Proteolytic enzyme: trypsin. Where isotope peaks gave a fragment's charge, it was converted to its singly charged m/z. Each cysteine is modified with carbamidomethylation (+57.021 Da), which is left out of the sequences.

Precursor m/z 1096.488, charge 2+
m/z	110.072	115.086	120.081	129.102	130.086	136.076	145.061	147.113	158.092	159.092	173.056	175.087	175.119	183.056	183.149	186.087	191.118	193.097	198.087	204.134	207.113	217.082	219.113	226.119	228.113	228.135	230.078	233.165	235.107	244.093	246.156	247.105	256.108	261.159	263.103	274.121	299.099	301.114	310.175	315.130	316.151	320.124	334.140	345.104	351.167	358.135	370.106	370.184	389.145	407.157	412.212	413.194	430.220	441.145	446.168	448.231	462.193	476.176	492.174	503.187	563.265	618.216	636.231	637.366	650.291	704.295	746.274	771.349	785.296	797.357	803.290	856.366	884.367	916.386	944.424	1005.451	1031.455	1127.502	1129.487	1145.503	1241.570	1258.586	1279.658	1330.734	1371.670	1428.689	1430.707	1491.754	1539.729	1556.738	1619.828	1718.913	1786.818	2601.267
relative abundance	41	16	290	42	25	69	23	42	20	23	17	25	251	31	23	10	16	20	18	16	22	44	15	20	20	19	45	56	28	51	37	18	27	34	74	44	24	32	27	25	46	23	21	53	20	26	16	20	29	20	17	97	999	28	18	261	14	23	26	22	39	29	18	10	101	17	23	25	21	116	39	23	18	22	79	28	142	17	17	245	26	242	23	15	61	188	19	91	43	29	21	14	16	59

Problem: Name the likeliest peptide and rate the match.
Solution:
#1 GSFDGGDQGLLNSFFSDW[Oxidation]AR	probable

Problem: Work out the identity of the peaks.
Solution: 175.119 is y1, 246.156 is y2, 448.231 is y3, 650.291 is y5, 797.357 is y6, 944.424 is y7, 1031.455 is y8, 1145.503 is y9, 1258.586 is y10, 1371.670 is y11, 1428.689 is y12, 1556.738 is y13, 145.061 is b2, 407.157 is b4, 636.231 is b7, 158.092 is y1-17, 430.220 is y3-18, 1241.570 is y10-17, 1539.729 is y13-17, 274.121 is b3-18, 389.145 is b4-18, 446.168 is b5-18, 503.187 is b6-18, 618.216 is b7-18, 746.274 is b8-18, 803.290 is b9-18, 916.386 is b10-18, 173.056 is DG internal, 186.087 is QG internal, 207.113 is SF-28 internal, 228.135 is LN internal, 230.078 is DGG internal, 235.107 is SF internal, 244.093 is DQ internal, 263.103 is FD internal, 301.114 is GDQ internal, 320.124 is FDG internal, 345.104 is DGGD internal, 358.135 is GGDQ internal, 476.176 is SDW[Oxidation]A internal, 120.081 is imm(F), 159.092 is imm(W)